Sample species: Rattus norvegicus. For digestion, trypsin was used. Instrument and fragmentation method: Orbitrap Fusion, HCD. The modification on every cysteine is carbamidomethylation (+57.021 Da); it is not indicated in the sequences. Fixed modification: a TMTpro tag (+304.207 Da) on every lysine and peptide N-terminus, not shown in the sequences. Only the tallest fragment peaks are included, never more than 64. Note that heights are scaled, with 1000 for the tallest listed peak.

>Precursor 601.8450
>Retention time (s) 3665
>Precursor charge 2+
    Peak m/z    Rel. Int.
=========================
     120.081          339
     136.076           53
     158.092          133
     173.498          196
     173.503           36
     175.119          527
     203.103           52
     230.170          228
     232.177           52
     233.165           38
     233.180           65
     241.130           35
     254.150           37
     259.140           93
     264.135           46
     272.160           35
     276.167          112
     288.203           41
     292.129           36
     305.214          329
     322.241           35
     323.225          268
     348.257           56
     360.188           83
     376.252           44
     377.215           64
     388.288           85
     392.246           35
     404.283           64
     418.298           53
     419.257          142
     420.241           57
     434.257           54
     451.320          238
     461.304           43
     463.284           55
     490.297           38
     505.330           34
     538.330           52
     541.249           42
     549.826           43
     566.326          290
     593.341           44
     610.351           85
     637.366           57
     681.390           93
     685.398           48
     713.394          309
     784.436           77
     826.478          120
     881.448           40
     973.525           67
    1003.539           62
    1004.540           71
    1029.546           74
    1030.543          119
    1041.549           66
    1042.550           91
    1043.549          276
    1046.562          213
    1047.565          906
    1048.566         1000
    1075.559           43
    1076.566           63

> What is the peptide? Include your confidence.
NFFLTTR, confident

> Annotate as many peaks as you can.
175.119 = y1; 276.167 = y2; 377.215 = y3; 490.297 = y4; 637.366 = y5; 784.436 = y6; 419.257 = b1; 566.326 = b2; 713.394 = b3; 826.478 = b4; 158.092 = y1-NH3; 259.140 = y2-NH3; 360.188 = y3-NH3; 538.330 = a2; 685.398 = a3; 120.081 = imm F; 305.214 = tag ion

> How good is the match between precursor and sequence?
Against the calculated m/z of 601.8463, the error is -2.1 ppm.